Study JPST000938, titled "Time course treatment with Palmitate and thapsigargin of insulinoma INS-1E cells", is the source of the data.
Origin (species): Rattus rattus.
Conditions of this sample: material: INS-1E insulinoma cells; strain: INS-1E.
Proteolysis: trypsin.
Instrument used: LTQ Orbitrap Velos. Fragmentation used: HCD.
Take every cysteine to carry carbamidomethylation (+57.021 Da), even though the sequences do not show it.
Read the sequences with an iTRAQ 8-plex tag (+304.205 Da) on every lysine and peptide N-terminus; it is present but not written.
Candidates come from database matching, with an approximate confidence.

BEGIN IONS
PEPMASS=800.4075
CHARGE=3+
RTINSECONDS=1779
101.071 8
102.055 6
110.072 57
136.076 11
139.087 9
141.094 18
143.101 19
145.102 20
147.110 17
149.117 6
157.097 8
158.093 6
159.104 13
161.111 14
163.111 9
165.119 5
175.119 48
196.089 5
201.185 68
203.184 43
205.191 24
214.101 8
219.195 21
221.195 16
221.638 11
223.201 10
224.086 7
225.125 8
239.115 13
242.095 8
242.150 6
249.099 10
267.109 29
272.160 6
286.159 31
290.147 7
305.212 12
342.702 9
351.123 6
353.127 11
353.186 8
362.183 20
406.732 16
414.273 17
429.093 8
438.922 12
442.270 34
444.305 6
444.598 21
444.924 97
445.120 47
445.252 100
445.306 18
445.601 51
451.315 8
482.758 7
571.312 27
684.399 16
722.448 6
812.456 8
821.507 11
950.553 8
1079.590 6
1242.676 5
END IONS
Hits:
1. HELQANCYEEVKDR (confident)
Formula: C88[13C]14H163N29[15N]2O33S
Calculated monoisotopic mass: 2398.2161 Da
Precursor error: -6.4 ppm
Share of listed intensity explained: 30%
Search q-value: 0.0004
Neutral mass: 2398.201 Da
Order not fixed by the main ion series: A5-C7
Peaks accounted for: 175.119 -> y1 | 290.147 -> y2 | 722.448 -> y3 | 821.507 -> y4 | 950.553 -> y5 | 1079.590 -> y6 | 1242.676 -> y7 | 442.270 -> b1 | 221.638 -> b1++ | 571.312 -> b2 | 286.159 -> b2++ | 684.399 -> b3 | 342.702 -> b3++ | 812.456 -> b4 | 406.732 -> b4++ | 158.093 -> y1-NH3 | 414.273 -> a1 | 101.071 -> imm(Q) | 102.055 -> imm(E) | 110.072 -> imm(H) | 136.076 -> imm(Y) | 305.212 -> intact tag